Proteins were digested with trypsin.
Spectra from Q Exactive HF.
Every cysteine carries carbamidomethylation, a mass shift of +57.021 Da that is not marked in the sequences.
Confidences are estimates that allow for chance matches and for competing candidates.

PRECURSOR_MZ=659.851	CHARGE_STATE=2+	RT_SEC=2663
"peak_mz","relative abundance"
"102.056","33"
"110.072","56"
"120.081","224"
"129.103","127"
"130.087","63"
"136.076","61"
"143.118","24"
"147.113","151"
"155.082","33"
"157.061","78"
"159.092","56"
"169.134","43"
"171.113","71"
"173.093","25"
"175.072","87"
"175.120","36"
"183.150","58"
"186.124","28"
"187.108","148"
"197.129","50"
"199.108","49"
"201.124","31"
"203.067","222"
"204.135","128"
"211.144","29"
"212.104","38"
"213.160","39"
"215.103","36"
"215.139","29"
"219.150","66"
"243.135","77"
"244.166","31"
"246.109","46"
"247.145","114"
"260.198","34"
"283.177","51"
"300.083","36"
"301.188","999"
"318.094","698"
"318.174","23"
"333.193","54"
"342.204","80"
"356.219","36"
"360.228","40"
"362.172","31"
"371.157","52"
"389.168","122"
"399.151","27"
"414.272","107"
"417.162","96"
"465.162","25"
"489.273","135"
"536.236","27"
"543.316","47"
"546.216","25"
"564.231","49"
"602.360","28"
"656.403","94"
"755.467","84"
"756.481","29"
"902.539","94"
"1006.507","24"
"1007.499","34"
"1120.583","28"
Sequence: SDDVFVLEIPGK
Estimated probability: 99%
PTMs: none
Chemical formula: C60H95N13O20
Bond coverage: 10 of 11
Residues whose order the peaks leave open: S1-D2
Identified fragments: 301.19 is y3; 318.09 is b3; 120.08 is imm(F); 203.07 is b2; 147.11 is y1; 187.11 is y2-NH3; 489.27 is int(FVLE); 204.14 is y2; 129.10 is y1-H2O; 389.17 is a4; 247.15 is int(VF); 414.27 is y4; 417.16 is b4; 656.40 is y6; 902.54 is y8; 175.07 is a2; 755.47 is y7; 342.20 is int(VLE); 243.14 is int(LE); 219.15 is int(VF-CO); 130.09 is y1-NH3; 183.15 is int(IP-CO); 283.18 is y3-H2O; 564.23 is b5; 543.32 is y5; 360.23 is int(FVL); 213.16 is int(VL); 215.10 is int(DV); 356.22 is int(LEI); 300.08 is b3-H2O; 102.06 is imm(E); 155.08 is int(PG); 362.17 is int(DVF); 215.14 is int(LE-CO); 211.14 is int(IP); 186.12 is y2-H2O; 536.24 is a5; 399.15 is b4-H2O; 546.22 is b5-H2O